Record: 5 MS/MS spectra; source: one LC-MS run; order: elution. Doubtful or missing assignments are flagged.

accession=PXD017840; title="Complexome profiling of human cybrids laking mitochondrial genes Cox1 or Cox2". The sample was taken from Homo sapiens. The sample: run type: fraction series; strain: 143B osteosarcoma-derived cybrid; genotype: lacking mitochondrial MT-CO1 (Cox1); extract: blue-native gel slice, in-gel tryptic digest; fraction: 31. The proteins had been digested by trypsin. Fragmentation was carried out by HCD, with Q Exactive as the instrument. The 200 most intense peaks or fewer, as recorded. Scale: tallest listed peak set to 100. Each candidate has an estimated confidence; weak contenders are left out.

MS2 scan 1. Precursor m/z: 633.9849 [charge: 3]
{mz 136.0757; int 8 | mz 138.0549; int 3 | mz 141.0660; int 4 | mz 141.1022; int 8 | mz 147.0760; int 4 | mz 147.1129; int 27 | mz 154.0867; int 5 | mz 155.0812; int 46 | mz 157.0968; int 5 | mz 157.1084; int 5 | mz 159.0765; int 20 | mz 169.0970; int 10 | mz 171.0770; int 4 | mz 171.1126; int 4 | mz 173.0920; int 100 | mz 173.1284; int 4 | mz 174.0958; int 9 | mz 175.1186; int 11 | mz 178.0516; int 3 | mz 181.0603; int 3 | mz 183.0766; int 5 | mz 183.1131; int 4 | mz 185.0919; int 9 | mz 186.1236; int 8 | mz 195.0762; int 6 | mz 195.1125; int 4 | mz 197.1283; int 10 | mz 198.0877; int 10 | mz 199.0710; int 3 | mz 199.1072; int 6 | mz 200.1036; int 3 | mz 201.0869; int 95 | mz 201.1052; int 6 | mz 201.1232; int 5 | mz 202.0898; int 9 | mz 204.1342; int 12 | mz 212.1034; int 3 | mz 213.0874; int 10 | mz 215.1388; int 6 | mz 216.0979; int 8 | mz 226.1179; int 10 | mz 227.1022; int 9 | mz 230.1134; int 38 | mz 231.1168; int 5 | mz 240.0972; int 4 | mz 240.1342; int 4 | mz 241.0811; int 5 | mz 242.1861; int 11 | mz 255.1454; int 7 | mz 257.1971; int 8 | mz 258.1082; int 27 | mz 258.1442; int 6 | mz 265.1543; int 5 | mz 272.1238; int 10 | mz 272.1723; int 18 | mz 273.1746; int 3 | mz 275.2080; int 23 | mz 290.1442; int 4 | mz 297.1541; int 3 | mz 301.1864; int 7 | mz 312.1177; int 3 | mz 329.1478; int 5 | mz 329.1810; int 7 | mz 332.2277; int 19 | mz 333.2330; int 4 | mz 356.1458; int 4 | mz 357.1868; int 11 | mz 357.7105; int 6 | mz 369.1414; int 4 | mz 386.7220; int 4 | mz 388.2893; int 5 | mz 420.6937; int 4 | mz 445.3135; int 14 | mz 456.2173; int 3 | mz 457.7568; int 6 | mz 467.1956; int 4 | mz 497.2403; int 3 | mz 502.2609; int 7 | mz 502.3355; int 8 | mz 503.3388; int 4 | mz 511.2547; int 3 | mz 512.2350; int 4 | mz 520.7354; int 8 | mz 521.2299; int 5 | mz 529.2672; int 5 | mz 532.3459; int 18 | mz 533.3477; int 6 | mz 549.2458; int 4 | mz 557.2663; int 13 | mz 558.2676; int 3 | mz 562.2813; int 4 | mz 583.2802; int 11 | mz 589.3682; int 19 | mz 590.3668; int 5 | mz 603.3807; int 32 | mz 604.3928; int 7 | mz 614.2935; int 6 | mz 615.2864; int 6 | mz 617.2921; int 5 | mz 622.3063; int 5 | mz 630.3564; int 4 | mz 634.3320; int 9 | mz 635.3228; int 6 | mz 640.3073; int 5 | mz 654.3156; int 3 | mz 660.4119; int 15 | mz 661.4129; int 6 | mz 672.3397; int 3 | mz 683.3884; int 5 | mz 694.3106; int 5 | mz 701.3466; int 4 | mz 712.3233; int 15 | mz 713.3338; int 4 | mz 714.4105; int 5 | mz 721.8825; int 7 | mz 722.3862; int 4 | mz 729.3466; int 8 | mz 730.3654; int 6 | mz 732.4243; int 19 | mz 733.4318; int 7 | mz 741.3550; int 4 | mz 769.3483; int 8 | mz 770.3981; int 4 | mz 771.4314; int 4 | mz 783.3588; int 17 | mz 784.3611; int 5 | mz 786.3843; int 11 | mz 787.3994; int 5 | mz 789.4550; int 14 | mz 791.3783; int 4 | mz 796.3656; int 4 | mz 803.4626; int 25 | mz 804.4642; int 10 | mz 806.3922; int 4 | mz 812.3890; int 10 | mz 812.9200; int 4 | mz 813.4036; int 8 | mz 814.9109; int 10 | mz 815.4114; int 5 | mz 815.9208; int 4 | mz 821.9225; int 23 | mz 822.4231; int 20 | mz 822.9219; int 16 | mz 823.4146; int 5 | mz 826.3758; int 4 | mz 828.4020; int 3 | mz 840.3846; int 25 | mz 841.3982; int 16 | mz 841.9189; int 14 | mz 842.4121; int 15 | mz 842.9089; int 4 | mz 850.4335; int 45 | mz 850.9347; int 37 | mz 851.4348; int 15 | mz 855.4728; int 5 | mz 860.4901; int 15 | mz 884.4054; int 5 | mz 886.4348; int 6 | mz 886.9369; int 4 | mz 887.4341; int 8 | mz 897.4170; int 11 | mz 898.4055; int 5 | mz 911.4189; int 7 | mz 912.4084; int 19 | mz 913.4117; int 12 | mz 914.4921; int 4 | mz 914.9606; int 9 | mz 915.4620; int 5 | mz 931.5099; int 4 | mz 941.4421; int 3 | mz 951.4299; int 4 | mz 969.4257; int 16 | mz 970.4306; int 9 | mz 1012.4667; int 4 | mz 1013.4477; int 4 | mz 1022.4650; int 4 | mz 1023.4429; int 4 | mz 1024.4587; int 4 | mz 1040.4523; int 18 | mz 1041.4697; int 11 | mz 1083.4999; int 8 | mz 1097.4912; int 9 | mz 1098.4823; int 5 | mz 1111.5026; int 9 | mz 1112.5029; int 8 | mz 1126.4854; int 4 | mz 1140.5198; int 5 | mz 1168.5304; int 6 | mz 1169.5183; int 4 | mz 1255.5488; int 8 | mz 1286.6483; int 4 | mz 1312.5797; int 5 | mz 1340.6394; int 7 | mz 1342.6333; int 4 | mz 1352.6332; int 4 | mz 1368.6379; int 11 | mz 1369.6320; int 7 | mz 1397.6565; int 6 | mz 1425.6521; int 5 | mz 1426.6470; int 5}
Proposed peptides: none found

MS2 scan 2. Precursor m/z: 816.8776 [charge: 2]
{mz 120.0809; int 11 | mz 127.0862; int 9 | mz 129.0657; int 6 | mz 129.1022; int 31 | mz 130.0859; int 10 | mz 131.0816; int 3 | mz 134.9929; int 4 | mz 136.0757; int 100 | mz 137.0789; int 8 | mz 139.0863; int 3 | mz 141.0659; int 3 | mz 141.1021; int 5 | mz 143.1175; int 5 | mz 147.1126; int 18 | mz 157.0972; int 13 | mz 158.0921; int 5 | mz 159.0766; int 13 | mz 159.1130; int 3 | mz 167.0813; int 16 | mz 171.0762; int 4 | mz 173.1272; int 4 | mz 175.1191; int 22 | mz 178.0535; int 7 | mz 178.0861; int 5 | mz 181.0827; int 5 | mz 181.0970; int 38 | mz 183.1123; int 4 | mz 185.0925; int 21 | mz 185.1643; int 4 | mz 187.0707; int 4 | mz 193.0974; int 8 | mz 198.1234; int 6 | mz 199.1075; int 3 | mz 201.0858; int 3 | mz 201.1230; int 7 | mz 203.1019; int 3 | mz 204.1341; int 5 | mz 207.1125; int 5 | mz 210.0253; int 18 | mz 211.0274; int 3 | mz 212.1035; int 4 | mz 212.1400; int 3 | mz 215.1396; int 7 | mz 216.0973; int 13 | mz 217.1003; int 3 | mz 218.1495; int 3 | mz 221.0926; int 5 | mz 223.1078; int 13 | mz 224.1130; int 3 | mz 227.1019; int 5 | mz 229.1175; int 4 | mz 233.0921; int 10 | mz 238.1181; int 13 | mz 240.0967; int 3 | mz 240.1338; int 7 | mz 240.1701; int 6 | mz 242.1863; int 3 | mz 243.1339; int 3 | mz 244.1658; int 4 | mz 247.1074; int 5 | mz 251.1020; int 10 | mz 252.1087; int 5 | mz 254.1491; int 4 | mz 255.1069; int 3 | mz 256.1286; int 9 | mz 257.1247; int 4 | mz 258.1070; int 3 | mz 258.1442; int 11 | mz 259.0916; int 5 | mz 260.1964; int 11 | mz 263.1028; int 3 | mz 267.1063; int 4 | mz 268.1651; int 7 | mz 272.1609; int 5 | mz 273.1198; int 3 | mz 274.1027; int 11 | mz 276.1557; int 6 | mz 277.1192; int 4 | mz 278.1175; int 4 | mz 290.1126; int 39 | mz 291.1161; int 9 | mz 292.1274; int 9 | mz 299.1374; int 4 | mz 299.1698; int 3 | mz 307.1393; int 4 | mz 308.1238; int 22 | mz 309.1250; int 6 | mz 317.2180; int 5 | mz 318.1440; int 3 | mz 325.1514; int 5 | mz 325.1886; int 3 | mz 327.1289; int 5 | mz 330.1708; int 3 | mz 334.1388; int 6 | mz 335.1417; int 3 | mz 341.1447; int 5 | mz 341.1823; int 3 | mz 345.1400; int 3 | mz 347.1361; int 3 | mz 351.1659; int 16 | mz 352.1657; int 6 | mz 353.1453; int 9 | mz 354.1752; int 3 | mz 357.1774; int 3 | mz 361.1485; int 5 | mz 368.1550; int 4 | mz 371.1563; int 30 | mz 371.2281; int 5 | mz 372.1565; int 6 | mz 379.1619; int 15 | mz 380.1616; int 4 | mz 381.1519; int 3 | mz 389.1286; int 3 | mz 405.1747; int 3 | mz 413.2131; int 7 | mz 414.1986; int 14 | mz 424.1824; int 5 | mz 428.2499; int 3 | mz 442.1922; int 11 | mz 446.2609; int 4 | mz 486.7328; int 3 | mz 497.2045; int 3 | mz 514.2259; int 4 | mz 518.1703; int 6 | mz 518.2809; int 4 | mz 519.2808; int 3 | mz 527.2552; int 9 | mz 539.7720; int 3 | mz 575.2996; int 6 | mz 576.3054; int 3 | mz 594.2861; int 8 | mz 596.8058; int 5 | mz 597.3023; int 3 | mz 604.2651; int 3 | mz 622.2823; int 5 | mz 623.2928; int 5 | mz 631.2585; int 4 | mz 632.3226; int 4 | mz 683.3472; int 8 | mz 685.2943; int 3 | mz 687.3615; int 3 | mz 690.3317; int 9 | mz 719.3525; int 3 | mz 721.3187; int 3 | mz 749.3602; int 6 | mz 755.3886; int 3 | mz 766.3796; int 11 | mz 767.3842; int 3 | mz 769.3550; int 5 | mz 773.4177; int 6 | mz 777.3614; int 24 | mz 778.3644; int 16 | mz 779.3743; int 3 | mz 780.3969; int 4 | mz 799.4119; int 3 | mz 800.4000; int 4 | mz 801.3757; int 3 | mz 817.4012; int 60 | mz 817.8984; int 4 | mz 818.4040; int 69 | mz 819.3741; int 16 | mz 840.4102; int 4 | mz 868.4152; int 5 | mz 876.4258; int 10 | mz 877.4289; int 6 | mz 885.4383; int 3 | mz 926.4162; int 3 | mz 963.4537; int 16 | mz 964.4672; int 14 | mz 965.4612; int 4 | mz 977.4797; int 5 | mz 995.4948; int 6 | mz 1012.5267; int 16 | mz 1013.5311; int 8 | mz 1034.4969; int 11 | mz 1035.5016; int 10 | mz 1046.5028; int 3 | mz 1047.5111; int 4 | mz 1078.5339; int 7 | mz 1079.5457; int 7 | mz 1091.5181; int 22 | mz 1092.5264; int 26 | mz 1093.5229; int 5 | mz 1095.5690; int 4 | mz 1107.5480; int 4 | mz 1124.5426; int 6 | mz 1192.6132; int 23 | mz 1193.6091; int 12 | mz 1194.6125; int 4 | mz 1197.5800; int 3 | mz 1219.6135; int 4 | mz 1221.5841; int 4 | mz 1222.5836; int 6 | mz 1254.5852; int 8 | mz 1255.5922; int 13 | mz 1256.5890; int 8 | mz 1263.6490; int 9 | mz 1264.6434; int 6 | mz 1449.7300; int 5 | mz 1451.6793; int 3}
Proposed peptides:
* YSGAYGASVSD[Carbamidomethyl]EELK (tentative, 50%)
* YSGAYGASVSDE[Carbamidomethyl]ELK (speculative, 20%)
* something else (speculative, 30%)
Marked peaks for the first candidate: y1-H2O = 129.1022, y1-NH3 = 130.0859, Y immonium = 136.0757, Y immonium isotope = 137.0789, y1 = 147.1126, internal-SGA = 216.0973, internal-SGA isotope = 217.1003, a2 = 223.1078, a2 isotope = 224.1130, b2-H2O = 233.0921, internal-ASV-H2O = 240.1338, y2-H2O = 242.1863, b2 = 251.1020, internal-ASV = 258.1442, y2 = 260.1964, b3-H2O = 290.1126, b3-H2O isotope = 291.1161, internal-GAY = 292.1274, b3 = 308.1238, b3 isotope = 309.1250, a4 = 351.1659, a4 isotope = 352.1657, b4-H2O = 361.1485, y3-H2O = 371.2281, b4 = 379.1619, b4 isotope = 380.1616, internal-SD[Carbamidomethyl]E = 389.1286, internal-SD[Carbamidomethyl]EE = 518.1703, y4 = 518.2809, y4 isotope = 519.2808, y5 = 690.3317, y6 = 777.3614, y6 isotope = 778.3644, y6 2nd isotope = 779.3743, y7 = 876.4258, y7 isotope = 877.4289, y8 = 963.4537, y9 = 1034.4969, y9 isotope = 1035.5016, y10 = 1091.5181, y10 isotope = 1092.5264, y10 2nd isotope = 1093.5229, y11 = 1254.5852

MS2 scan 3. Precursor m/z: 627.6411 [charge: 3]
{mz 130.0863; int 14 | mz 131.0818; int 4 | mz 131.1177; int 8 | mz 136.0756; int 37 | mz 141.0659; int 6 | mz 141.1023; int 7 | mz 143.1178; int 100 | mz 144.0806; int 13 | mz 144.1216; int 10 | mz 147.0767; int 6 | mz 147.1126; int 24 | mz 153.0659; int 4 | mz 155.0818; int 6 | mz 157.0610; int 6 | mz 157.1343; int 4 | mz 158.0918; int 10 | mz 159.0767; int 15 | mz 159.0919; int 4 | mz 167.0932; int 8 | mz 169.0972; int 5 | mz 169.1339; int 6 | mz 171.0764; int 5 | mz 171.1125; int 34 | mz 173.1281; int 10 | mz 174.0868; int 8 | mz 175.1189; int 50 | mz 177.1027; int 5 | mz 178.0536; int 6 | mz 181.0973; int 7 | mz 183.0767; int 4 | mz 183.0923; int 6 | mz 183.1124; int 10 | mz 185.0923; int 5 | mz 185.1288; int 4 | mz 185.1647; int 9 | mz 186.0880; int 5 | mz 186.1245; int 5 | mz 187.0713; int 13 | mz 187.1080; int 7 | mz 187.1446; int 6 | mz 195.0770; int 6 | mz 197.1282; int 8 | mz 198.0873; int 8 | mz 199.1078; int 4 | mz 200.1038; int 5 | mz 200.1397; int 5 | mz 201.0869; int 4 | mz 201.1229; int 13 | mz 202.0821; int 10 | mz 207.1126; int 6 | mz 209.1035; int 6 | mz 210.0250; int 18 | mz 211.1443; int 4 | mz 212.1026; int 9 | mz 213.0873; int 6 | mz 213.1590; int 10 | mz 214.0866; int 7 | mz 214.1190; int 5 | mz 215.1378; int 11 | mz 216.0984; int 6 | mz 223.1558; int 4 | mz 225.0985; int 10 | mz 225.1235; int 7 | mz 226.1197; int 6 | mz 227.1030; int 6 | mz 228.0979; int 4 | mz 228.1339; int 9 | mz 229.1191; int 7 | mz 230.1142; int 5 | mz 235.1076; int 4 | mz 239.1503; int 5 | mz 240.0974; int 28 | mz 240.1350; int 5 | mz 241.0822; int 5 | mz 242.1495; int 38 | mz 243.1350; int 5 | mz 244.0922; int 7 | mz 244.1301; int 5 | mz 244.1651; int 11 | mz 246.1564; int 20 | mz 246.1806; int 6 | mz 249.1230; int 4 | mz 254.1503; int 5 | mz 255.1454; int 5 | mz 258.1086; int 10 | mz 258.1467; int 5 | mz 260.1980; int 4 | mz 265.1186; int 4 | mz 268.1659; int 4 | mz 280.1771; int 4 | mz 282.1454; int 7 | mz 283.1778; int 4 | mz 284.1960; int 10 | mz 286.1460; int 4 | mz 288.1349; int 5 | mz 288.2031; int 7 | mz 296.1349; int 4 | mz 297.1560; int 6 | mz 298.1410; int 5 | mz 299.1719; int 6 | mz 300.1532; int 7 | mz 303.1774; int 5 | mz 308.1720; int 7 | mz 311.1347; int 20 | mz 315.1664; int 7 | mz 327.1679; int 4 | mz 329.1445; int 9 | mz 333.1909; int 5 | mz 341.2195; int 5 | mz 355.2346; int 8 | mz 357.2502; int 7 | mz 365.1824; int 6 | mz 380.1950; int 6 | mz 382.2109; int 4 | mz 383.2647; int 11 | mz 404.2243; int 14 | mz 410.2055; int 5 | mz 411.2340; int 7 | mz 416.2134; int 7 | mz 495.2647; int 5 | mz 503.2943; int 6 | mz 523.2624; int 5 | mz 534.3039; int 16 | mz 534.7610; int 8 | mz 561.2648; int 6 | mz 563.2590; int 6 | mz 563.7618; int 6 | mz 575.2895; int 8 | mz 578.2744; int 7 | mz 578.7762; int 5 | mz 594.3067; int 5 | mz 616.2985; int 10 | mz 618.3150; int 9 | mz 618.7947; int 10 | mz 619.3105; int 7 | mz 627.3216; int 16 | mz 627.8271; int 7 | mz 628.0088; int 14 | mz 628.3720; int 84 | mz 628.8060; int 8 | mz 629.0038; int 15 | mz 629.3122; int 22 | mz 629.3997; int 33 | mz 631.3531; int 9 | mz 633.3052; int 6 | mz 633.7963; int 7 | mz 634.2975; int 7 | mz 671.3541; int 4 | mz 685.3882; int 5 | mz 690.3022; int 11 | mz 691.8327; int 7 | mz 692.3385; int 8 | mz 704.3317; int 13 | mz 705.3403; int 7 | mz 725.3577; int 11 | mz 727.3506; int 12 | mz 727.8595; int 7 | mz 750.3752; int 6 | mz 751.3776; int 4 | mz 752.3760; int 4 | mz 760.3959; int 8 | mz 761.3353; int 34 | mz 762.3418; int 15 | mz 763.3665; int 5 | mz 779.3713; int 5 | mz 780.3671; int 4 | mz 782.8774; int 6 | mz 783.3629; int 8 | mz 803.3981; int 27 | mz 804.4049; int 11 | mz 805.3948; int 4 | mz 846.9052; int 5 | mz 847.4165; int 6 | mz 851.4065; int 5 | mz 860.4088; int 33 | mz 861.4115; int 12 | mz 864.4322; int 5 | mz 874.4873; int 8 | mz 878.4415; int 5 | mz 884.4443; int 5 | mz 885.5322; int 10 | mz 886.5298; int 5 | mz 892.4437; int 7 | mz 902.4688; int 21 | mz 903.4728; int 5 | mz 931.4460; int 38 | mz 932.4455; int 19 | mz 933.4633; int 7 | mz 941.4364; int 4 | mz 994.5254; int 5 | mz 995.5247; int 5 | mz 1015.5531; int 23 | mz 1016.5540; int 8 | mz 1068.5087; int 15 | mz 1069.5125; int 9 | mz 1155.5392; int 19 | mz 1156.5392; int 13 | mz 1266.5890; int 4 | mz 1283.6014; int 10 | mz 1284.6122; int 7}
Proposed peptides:
* GIEQAVQSHAVAEEE[Carbamidomethyl]AR (speculative, 30%)
* GIEQAVQSHAVAE[Carbamidomethyl]EEAR (speculative, 25%)
* GIEQAVQSHAVAEE[Carbamidomethyl]EAR (speculative, 20%)
* something else (speculative, 25%)
Marked peaks for the first candidate: a2 = 143.1178, a2 isotope = 144.1216, y1-NH3 = 158.0918, b2 = 171.1125, y1 = 175.1189, internal-AVA = 242.1495, y2 = 246.1564, b3-H2O = 282.1454, internal-SHA = 296.1349, internal-VQS-H2O = 297.1560, internal-QAV = 299.1719, b3 = 300.1532, internal-HAV = 308.1720, internal-EQA-H2O = 311.1347, internal-VQS = 315.1664, internal-EQA = 329.1445, b4-H2O = 410.2055, y9 2+ = 534.7610, y4 = 561.2648, y10 2+ = 578.2744, y10 2+ isotope = 578.7762, y11-H2O 2+ = 633.3052, y11-NH3 2+ = 633.7963, y11-NH3 2+ isotope = 634.2975, y5 = 690.3022, y12 2+ = 691.8327, y12 2+ isotope = 692.3385, b14 2+ = 725.3577, y13 2+ = 727.3506, y6 = 761.3353, y6 isotope = 762.3418, y14-NH3 2+ = 782.8774, y15-H2O 2+ = 846.9052, y7 = 860.4088, y7 isotope = 861.4115, y8 = 931.4460, y8 isotope = 932.4455, y9 = 1068.5087, y9 isotope = 1069.5125, y10 = 1155.5392, y10 isotope = 1156.5392, y11-NH3 = 1266.5890, y11 = 1283.6014, y11 isotope = 1284.6122

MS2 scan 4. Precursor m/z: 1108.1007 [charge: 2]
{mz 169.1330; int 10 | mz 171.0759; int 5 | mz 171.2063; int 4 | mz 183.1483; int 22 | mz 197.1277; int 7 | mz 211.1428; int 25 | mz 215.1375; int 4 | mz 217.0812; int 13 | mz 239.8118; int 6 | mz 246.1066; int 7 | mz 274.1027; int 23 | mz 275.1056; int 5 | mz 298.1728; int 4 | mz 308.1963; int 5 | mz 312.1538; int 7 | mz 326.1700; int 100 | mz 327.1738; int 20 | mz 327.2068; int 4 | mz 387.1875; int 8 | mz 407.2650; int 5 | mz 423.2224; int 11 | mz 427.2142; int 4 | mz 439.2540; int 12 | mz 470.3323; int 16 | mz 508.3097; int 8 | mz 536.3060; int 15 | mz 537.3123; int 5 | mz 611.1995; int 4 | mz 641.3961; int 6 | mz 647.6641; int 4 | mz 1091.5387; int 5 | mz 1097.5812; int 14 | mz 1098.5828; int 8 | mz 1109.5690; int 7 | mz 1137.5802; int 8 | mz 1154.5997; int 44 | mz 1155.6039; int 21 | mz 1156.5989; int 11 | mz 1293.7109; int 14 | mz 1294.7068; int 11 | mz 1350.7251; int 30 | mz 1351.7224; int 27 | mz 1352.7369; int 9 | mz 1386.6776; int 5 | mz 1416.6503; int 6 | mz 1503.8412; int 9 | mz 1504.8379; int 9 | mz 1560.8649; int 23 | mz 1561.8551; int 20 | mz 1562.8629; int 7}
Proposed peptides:
* SELPLDPLPVPTE[Carbamidomethyl]EGNPLLK (speculative, 20%)
* SELPLDPLPVPTEE[Carbamidomethyl]GNPLLK (speculative, 20%)
* something else (tentative, 60%)
Marked peaks for the first candidate: b2 = 217.0812, internal-VPT = 298.1728, internal-PLP = 308.1963, b3-H2O = 312.1538, internal-PLD = 326.1700, internal-PLD isotope = 327.1738, internal-PLPV = 407.2650, internal-PLDP = 423.2224, b4 = 427.2142, internal-LPLD = 439.2540, y4 = 470.3323, internal-PLDPL = 536.3060, internal-PLDPL isotope = 537.3123, y6 = 641.3961, y10-NH3 = 1137.5802, y10 = 1154.5997, y10 isotope = 1155.6039, y10 2nd isotope = 1156.5989, y12 = 1350.7251, y12 isotope = 1351.7224, y12 2nd isotope = 1352.7369, y14 = 1560.8649, y14 isotope = 1561.8551, y14 2nd isotope = 1562.8629

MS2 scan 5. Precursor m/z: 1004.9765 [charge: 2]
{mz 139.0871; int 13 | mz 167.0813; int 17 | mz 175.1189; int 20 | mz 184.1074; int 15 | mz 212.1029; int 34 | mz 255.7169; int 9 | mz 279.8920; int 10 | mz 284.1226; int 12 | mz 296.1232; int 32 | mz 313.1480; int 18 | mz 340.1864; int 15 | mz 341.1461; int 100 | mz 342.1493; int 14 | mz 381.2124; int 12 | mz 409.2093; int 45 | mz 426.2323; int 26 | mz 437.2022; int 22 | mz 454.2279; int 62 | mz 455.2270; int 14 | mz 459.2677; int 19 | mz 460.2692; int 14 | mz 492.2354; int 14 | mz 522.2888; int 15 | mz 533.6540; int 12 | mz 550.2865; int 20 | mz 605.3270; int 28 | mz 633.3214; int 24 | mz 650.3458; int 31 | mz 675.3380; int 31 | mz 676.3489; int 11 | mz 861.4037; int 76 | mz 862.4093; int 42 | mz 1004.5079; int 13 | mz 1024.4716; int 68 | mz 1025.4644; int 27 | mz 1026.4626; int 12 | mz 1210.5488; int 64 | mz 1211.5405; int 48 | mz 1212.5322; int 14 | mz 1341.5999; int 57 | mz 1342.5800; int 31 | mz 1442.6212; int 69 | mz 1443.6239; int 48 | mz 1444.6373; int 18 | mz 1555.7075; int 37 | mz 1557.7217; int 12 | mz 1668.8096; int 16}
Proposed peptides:
* [Carbamidomethyl]-GPELLTMW[Oxidation]FGESEANVR (fair, 70%)
* something else (speculative, 30%)
Marked peaks: y1 = 175.1189, a2 = 184.1074, b2 = 212.1029, a3 = 313.1480, internal-PEL = 340.1864, b3 = 341.1461, b3 isotope = 342.1493, a4 = 426.2323, b4 = 454.2279, b4 isotope = 455.2270, y4 = 459.2677, b6-H2O = 650.3458, y6 = 675.3380, y8 = 861.4037, y8 isotope = 862.4093, y10 = 1210.5488, y11 = 1341.5999, y12 = 1442.6212, y12 isotope = 1443.6239, y12 2nd isotope = 1444.6373, y13 = 1555.7075, y14 = 1668.8096